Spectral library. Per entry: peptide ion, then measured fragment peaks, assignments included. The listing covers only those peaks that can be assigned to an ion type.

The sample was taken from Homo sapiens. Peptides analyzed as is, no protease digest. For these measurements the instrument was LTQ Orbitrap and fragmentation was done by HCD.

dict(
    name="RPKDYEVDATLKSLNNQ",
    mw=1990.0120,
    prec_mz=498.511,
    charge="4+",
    peaks=[(130.049, 60, "y1-NH3"), (136.075, 43, "Y immonium"), (147.076, 55, "y1"), (173.128, 29, "int. SL-CO"), (187.143, 11, "int. TL-CO"), (201.123, 17, "int. SL"), (215.102, 12, "int. VD"), (215.138, 9, "int. TL"), (242.185, 11, "int. LK"), (244.092, 19, "y2-NH3"), (254.160, 23, "b2"), (261.118, 13, "y2"), (382.255, 10, "b3"), (395.196, 32, "b6++"), (444.731, 48, "b7++"), (493.239, 12, "b8-H2O++"), (501.930, 9, "b13+++"), (502.243, 100, "b8++"), (537.763, 44, "b9++"), (579.281, 46, "b10-H2O++"), (588.286, 33, "b10++"), (635.823, 16, "b11-H2O++"), (644.828, 17, "b11++"), (660.346, 10, "b5"), (686.344, 10, "y6-NH3"), (743.386, 12, "b13-H2O++"), (752.393, 16, "b13++"), (789.385, 58, "b6"), (865.955, 12, "b15++"), (888.456, 19, "b7"), (1003.480, 18, "b8"), (1074.515, 9, "b9"), (1288.649, 12, "b11")]
)
Posterior probability: 99%